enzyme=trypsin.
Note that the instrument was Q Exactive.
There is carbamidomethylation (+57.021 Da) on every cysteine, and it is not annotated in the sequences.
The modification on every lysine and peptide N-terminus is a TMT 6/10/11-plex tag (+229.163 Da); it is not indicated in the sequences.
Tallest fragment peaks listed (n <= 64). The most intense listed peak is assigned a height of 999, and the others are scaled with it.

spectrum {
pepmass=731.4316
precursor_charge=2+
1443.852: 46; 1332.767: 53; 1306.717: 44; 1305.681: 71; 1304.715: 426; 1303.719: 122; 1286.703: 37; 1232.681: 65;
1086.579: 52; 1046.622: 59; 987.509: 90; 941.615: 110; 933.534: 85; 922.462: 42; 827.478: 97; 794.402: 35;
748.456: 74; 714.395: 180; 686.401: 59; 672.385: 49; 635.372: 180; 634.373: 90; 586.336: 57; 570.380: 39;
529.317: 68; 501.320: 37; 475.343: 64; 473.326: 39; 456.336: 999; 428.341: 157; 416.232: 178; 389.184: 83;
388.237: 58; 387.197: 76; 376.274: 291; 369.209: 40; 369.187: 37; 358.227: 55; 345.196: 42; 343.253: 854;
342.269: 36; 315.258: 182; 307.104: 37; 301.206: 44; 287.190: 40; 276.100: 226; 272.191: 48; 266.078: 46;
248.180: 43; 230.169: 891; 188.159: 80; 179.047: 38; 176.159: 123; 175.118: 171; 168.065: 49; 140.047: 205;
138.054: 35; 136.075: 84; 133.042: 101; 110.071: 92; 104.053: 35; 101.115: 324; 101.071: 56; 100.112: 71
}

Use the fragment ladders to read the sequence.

Precursor (2+) at m/z 731.4316: neutral mass 1460.849 Da.

y series, reading in from the C-terminus, initial value water plus a proton (19.018):
y1 376.274: +357.256 = K(+229.16)
y2 475.343: +99.069 = V
y3 635.372: +160.029 = C(+57.02)
y4 748.456: +113.084 = L/I
y6 933.534: +185.078 = tentatively A + N, or G + Q, order unknown
y7 1046.622: +113.088 = L/I
From the final y ion to the whole peptide (MH+): 415.23 = tentatively W, or A + D, or E + G, after taking off the terminal +229.16, order unknown

b series (read from the N-terminus; start 1.007, a proton):
b1 287.190: +286.183 = G with the terminal +229.16
b2 416.232: +129.042 = E
b3 529.317: +113.085 = L/I
b4 586.336: +57.019 = G
b5 714.395: +128.059 = Q
b6 827.478: +113.083 = L/I
b7 987.509: +160.031 = C(+57.02)
b8 1086.579: +99.070 = V
Taking water and the last b ion from MH+ leaves 357.27 = K(+229.16)

The matched sequence, GELGQICVK, has a theoretical mass of 1460.843 Da. Caveat: nothing in these steps tells L from I.

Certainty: 0.99
What each peak is:
101.071  imm(Q)
133.042  imm(C(cam))
230.169  intact tag
287.190  b1
376.274  y1
388.237  a2
416.232  b2
475.343  y2
501.320  a3
529.317  b3
586.336  b4
635.372  y3
686.401  a5
714.395  b5
748.456  y4
827.478  b6
933.534  y6
987.509  b7
1046.622  y7
1086.579  b8